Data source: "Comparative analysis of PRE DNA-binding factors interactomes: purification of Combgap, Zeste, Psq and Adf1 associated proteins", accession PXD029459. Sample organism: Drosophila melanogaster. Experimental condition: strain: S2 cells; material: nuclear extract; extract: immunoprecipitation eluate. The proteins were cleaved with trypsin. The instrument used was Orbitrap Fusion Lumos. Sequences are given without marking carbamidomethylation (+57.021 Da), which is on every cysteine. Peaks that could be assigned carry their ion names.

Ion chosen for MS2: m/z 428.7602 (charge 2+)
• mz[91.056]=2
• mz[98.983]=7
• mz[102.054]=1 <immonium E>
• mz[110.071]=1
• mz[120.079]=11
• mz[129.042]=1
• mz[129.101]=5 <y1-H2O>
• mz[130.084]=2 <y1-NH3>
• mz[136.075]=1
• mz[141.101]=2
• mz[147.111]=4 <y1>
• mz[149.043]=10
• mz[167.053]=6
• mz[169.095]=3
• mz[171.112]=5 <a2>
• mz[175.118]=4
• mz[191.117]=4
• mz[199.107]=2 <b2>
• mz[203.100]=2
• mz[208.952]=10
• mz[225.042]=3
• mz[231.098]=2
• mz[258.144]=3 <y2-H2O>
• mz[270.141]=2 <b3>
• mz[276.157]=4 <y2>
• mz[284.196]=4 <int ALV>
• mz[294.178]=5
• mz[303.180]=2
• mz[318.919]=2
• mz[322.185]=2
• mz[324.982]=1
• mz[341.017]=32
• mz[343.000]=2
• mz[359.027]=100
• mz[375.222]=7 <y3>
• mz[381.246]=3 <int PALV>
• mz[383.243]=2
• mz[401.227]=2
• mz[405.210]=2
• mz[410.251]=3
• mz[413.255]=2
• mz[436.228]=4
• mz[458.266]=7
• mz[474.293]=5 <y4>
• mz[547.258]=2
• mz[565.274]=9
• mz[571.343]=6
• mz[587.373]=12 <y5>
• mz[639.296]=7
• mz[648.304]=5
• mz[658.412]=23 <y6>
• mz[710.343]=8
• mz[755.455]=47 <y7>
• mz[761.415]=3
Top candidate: TPALVVEK, 0.99
Calculated mass: 855.5066 Da; Precursor error: -0.8 ppm; Intensity explained: 32%; Backbone bonds with an ion: 7 of 7; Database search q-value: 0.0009; Protein: Dynein light intermediate chain (Dlic, Q9VZ20); Observed mass: 855.506 Da; Order taken from the database: none